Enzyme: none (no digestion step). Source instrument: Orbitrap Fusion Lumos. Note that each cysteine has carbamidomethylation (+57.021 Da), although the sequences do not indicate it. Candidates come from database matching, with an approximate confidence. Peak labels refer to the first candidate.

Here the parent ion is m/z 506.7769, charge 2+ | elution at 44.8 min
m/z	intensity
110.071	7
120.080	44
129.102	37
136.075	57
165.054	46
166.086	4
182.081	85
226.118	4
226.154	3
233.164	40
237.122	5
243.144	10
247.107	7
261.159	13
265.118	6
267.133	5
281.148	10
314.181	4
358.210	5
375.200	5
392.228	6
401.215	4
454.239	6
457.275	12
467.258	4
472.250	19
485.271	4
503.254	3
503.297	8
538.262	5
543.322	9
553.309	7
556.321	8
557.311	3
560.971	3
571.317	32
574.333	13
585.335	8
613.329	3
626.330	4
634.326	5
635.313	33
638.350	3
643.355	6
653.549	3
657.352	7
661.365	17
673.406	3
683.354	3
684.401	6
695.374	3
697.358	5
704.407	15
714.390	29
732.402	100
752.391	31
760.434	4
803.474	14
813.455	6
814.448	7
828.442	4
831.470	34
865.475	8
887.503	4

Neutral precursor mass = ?
1011.539 Da. Working: subtract the proton mass 1.00728 from the m/z, then multiply by 2.

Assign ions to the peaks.
182.081 is y(1) +Y, 281.148 is y(2) +V, 638.350 is y(6), 752.391 is y(7) +N, 865.475 is y(8) +L, 261.159 is b(2) +FL, 375.200 is b(3) +N, 503.297 is b(4) +K, 574.333 is b(5) +A, 661.365 is b(6) +S, 732.402 is b(7) +A, 831.470 is b(8) +V, 243.144 is b(4)-18^2, 556.321 is b(5)-18, 557.311 is b(5)-17, 643.355 is b(6)-18, 714.390 is b(7)-18, 813.455 is b(8)-18, 814.448 is b(8)-17, 233.164 is a(2), 704.407 is a(7), 803.474 is a(8), 314.181 is internal-NKA, 358.210 is internal-KASA, 401.215 is internal-NKAS, 120.080 is immonium F, 136.075 is immonium Y

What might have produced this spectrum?
FLNKASAVY - 99%

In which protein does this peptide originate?
Lysophospholipase-like protein 1 (LYPLAL1, Q5VWZ2, Homo sapiens), residues 150 to 158.

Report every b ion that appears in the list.
b2, b3, b4, b5, b6, b7 and b8.